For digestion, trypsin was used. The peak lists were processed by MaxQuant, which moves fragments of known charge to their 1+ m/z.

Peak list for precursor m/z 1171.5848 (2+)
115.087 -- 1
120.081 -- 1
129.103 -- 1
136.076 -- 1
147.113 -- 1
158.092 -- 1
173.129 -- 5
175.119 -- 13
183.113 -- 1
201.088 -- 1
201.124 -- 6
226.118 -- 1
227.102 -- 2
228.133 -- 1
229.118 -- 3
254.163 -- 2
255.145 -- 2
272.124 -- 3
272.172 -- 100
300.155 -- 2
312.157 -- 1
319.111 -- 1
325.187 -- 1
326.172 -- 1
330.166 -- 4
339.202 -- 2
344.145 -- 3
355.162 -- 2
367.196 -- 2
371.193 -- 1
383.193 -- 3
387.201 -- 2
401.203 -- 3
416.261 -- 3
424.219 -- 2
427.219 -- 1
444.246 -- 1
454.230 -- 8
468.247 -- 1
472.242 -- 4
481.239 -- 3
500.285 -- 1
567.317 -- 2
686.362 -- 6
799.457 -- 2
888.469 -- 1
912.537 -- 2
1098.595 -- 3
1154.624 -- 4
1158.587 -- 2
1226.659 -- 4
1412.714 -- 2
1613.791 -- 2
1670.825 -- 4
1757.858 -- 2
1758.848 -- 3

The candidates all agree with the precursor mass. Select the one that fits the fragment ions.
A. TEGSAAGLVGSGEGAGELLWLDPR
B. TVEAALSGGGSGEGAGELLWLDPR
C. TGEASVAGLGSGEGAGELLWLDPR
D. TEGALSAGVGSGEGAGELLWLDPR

TVEAALSGGGSGEGAGELLWLDPR, labeled B.

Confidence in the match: firm, 99%
Assigned peaks:
- 158.092: y1-NH3
- 173.129: a2
- 175.119: y1
- 183.113: b2-H2O
- 201.088: internal EA
- 201.124: b2
- 229.118: internal VE
- 254.163: y2-H2O
- 255.145: y2-NH3
- 272.124: internal EAA
- 272.172: y2
- 300.155: internal VEA
- 312.157: b3-H2O
- 326.172: internal LDP
- 330.166: b3
- 371.193: internal VEAA
- 383.193: b4-H2O
- 387.201: y3
- 401.203: b4
- 444.246: a5
- 454.230: b5-H2O
- 472.242: b5
- 500.285: y4
- 567.317: b6-H2O
- 686.362: y5
- 799.457: y6
- 912.537: y7
- 1098.595: y9
- 1226.659: y11
- 1412.714: y13
- 1613.791: y16
- 1670.825: y17
- 1757.858: y18
- 1758.848: y18 isotope